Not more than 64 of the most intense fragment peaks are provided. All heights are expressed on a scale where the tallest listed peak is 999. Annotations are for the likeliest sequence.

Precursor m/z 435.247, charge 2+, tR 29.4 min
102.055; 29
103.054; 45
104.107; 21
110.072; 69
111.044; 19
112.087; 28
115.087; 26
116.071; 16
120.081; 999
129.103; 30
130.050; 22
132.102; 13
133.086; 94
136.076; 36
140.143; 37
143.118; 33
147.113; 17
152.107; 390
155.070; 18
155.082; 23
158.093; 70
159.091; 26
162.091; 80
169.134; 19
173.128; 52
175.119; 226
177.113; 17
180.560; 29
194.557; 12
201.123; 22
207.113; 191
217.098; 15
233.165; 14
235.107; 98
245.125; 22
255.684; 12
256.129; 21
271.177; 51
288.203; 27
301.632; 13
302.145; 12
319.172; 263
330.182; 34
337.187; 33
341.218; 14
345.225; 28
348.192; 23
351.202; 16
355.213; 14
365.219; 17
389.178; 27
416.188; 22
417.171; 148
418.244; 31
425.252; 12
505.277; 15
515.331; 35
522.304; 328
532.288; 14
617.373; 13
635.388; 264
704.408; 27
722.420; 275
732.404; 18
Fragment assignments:
175.12  y1
288.20  y2
522.30  y4
635.39  y5
722.42  y6
235.11  b2
348.19  b3
158.09  y1-NH3
271.18  y2-NH3
418.24  y3-NH3
505.28  y4-NH3
617.37  y5-H2O
704.41  y6-H2O
217.10  b2-H2O
330.18  b3-H2O
207.11  a2
173.13  internal-SI-CO
201.12  internal-SI
112.09  immonium R-NH3
120.08  immonium F
Likeliest peptide: FSISFIR [almost certain]
Intensity explained: 60% | Observed mass: 868.479 Da

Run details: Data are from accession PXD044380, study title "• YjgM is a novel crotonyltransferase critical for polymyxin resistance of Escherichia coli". The sample was sourced from Escherichia coli. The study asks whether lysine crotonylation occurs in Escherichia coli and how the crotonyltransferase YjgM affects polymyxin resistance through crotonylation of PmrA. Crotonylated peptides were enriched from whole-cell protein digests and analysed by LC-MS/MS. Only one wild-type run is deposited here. Sample conditions: material: whole-cell protein; genotype: wild type; extract: crotonyl-lysine peptide enrichment. Proteins were digested with trypsin. Tandem mass spectra were obtained on Q Exactive by means of HCD fragmentation.